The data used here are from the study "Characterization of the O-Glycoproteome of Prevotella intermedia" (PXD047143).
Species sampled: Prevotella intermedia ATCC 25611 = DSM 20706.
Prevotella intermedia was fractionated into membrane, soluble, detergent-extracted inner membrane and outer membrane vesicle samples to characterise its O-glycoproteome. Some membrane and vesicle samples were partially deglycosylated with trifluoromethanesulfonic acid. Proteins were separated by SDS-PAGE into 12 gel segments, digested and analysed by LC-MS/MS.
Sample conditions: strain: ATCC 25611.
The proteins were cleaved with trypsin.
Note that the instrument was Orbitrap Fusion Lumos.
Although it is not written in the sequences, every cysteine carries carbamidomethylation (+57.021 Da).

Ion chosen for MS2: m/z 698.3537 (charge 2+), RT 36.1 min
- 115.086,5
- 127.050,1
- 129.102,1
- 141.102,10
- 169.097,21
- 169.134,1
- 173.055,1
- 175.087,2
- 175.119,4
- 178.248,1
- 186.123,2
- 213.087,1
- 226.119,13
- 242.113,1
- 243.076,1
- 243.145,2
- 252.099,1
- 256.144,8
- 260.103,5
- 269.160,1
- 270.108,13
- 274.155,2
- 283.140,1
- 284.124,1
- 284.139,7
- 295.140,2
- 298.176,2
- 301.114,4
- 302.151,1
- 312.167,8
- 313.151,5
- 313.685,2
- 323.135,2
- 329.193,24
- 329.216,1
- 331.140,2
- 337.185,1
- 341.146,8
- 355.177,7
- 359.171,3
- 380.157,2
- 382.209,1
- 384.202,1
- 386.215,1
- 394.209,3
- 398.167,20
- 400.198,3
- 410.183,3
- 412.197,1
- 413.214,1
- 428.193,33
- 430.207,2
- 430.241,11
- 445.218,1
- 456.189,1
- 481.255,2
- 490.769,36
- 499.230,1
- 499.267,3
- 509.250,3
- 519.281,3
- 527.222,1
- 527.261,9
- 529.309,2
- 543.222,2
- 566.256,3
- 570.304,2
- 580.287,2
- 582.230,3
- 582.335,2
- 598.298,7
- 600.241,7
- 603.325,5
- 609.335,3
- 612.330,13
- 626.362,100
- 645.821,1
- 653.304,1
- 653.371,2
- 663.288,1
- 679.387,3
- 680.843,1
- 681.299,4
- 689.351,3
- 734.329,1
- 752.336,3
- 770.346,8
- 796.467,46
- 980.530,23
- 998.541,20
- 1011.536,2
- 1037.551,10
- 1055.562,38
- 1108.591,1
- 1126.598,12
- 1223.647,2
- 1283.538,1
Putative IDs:
  GDPAGW(+15.99)VAPVTPGR (confidence 90%)
Molecular formula: C62H94N18O19; Precursor mass error: -1.0 ppm
Identified fragments: 141.10 (PA-28 internal), 169.10 (PA internal), 173.06 (b2), 175.12 (y1), 213.09 (DP internal), 226.12 (PAG internal), 242.11 (a3), 252.10 (b3-18), 260.10 (GW(+15.99) internal), 270.11 (b3), 274.16 (W(+15.99)V-28 internal), 284.12 (DPA internal), 298.18 (PVT internal), 302.15 (W(+15.99)V internal), 312.17 (y3-17), 313.15 (a4), 323.14 (b4-18), 329.19 (y3), 331.14 (AGW(+15.99) internal), 341.15 (b4), 359.17 (GW(+15.99)V internal), 380.16 (b5-18), 398.17 (b5), 413.21 (y4-17), 428.19 (PAGW(+15.99) internal), 430.21 (AGW(+15.99)V internal), 430.24 (y4), 490.77 (y9-18^2+), 519.28 (y10-18^2+), 527.26 (PAGW(+15.99)V internal), 529.31 (y5), 582.23 (b6-18), 598.30 (PAGW(+15.99)VA internal), 600.24 (b6), 603.33 (y12-18^2+), 609.34 (y6-17), 612.33 (y12^2+), 626.36 (y6), 679.39 (y7-18), 681.30 (b7-18), 689.35 (prec-18^2+), 752.34 (b8-18), 770.35 (b8), 796.47 (y8), 980.53 (y9-18), 998.54 (y9), 1037.55 (y10-18), 1055.56 (y10), 1108.59 (y11-18), 1126.60 (y11), 1223.65 (y12)